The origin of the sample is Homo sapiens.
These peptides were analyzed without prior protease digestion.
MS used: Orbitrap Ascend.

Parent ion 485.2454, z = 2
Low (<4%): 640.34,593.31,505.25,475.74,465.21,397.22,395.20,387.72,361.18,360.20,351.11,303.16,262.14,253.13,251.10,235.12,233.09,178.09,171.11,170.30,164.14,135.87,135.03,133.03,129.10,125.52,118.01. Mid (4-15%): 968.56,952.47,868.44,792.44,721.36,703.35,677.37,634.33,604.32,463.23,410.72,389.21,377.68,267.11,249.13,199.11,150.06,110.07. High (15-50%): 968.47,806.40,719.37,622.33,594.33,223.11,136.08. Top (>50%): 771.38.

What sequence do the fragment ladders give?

The neutral mass of the precursor (m/z 485.2454, 2+) is 968.476 Da.

For the y series, read from the C-terminus and start from water plus a proton (19.018):
y1 150.06: +131.04 = M
y2 249.13: +99.07 = V
y? 634.33: +385.20 = a stretch that the mass alone does not identify
y? 771.38: +137.05 = H
y? 868.44: +97.06 = P
Remainder from the last y ion to MH+: 101.04 = T

b ions read from the N-terminal end; the starting point is a proton (1.007):
b2 199.11: +198.10 = a gap that could be P + T
b4 465.21: +266.10 = a gap that could be E + H
b5 593.31: +128.10 = K
b6 721.36: +128.05 = Q
The whole peptide (MH+ - H2O) lies 230.11 above the last b ion, matching a gap that could be M + V

Given the precursor mass, the b ion at 465.21 and the y ion at 634.33 break bonds that are 129.05 apart: E

The match is the peptide TPHEKQVM. Its calculated mass is 968.475 Da.

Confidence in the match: secure
Ions assigned: H immonium = 110.07, y1 = 150.06, a2 = 171.11, b2 = 199.11, y2 = 249.13, b6++ = 361.18, y6-NH3++ = 377.68, int HEK = 395.20, b7++ = 410.72, b4 = 465.21, b5 = 593.31, y5 = 634.33, b6-H2O = 703.35, b6 = 721.36, y6 = 771.38, y7 = 868.44